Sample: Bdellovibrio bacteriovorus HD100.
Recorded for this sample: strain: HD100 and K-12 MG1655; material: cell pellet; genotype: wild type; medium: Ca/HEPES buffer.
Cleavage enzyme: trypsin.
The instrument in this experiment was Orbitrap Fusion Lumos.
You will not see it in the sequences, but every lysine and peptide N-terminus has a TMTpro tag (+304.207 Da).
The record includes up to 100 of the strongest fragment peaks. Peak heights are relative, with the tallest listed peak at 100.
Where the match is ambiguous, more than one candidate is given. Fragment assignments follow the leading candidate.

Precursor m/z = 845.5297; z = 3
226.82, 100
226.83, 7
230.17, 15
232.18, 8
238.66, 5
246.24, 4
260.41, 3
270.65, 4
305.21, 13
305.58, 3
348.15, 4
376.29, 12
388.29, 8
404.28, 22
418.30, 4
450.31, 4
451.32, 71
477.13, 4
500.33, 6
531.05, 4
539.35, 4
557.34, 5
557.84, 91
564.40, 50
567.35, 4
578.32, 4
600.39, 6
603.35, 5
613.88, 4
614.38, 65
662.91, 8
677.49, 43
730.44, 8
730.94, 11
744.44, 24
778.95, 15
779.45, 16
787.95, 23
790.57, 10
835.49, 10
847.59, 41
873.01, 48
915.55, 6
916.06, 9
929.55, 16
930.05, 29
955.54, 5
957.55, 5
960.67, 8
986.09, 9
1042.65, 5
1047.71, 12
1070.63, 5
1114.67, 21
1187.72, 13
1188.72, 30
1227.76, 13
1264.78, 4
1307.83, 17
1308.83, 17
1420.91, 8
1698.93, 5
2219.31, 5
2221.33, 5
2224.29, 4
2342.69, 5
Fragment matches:
- 451.32: y1 +K
- 564.40: y2 +L
- 677.49: y3 +L
- 790.57: y4 +L
- 847.59: y5 +G
- 960.67: y6 +L
- 1047.71: y7 +S
- 1307.83: y9 +PY
- 1420.91: y10 +L
- 404.28: b1 +V
- 567.35: b2 +Y
- 500.33: b3^2 +K
- 1114.67: b4 +D
- 557.84: b4^2
- 1227.76: b5 +L
- 614.38: b5^2
- 662.91: b6^2 +P
- 744.44: b7^2 +Y
- 787.95: b8^2 +S
- 873.01: b10^2 +LG
- 929.55: b11^2 +L
- 986.09: b12^2 +L
- 778.95: b8-H2O^2
- 779.45: b8-NH3^2
- 835.49: b9-H2O^2
- 376.29: a1
- 539.35: a2
- 348.15: internal-PYS
- 305.21: intact tag
- 930.05: b11^2 iso1
- 1308.83: y9 iso1
Ranking: {"VYKDLPYSLGLLLK": "confident, 99%"}
Matched intensity: 69%; Backbone bonds with an ion: 13 of 13; Protein match: Poxvirus G6 (Bd3605, Q6MHE4); Residues: 499-512; Organism: Bdellovibrio bacteriovorus; Measured neutral mass: 2533.567 Da